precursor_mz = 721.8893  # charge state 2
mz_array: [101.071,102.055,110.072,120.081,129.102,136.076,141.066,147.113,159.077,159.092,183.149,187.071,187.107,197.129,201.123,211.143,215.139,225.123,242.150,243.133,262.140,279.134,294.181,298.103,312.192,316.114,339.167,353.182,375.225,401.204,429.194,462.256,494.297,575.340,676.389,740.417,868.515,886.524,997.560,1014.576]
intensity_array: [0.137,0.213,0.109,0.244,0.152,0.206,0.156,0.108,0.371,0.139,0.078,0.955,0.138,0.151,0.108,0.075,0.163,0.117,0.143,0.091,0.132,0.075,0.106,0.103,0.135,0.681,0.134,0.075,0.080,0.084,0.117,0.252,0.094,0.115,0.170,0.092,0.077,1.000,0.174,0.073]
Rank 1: GEELQPLTLSLDK
Match probability: 99%
Could also be: nothing close
Modifications: none | Formula: C63H107N15O23 | Calculated mass: 1441.7664 Da | Precursor mass error: -1.6 ppm | Matched intensity: 81% | Cleavages seen: 10 of 12 | Measured neutral mass: 1441.764 Da | Residues the ladder does not order: G1-E2, P6-L7
Fragment assignments:
imm(Q)	101.071
imm(E)	102.055
y1-H2O	129.102
y1	147.113
a2	159.077
int(PL-CO)	183.149
b2	187.071
int(LT-H2O)	197.129
int(LS)	201.123
int(PL)	211.143
int(LT)	215.139
int(EL-H2O)	225.123
int(LQ)	242.150
int(EL)	243.133
y2	262.140
int(PLT-H2O)	294.181
b3-H2O	298.103
int(PLT)	312.192
b3	316.114
y3	375.225
a4	401.204
b4	429.194
y4	462.256
y5	575.340
y6	676.389
y8-H2O	868.515
y8	886.524
y9-NH3	997.560
y9	1014.576

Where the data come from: The biological source of the sample is Drosophila melanogaster. Enzyme used for proteolysis: trypsin. Mass spectrometer: Q Exactive. Fragmentation method: HCD.